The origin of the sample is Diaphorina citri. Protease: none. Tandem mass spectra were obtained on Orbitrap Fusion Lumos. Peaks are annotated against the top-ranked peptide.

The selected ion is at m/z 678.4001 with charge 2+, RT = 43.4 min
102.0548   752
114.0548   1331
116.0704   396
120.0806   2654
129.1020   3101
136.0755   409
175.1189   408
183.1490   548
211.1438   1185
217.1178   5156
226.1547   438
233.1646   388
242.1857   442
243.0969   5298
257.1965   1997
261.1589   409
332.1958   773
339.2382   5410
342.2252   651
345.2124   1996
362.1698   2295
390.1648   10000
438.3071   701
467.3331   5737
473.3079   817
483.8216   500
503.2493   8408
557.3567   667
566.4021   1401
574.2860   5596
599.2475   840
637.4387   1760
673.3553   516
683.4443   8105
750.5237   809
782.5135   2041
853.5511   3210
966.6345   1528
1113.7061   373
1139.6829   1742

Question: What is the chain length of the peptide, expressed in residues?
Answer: Length: 12 residues.

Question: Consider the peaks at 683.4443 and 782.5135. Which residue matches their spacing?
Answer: For a gap of 99.0692, the match is valine (V), with residue mass 99.0684.

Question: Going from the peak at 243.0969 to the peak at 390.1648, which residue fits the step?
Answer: The gap equals 147.0679 and corresponds to phenylalanine (F), which has a residue mass of 147.0684.

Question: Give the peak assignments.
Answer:
* 217.1178 = y2 +PT
* 345.2124 = y3 +K
* 473.3079 = y4 +K
* 683.4443 = y6 +PL
* 342.2252 = y6^2
* 782.5135 = y7 +V
* 853.5511 = y8 +A
* 966.6345 = y9 +L
* 483.8216 = y9^2
* 1113.7061 = y10 +F
* 557.3567 = y10^2
* 114.0548 = b1 +[Acetyl]-A
* 243.0969 = b2 +E
* 390.1648 = b3 +F
* 503.2493 = b4 +L
* 574.2860 = b5 +A
* 673.3553 = b6 +V
* 1139.6829 = b10
* 102.0548 = y1-18
* 362.1698 = a3
* 183.1490 = int. PL-28
* 211.1438 = int. PL
* 226.1547 = int. KP
* 233.1646 = int. FL-28
* 242.1857 = int. LK
* 257.1965 = int. KK
* 261.1589 = int. FL
* 332.1958 = int. FLA
* 339.2382 = int. PLK
* 438.3071 = int. VPLK
* 467.3331 = int. PLKK
* 120.0806 = imm. F

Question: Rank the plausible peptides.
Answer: [Acetyl]-AEFLAVPLKKPT (confidence 99%)

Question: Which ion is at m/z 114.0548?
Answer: It is b1 at m/z 114.0548: the first residue (A), charge 1+.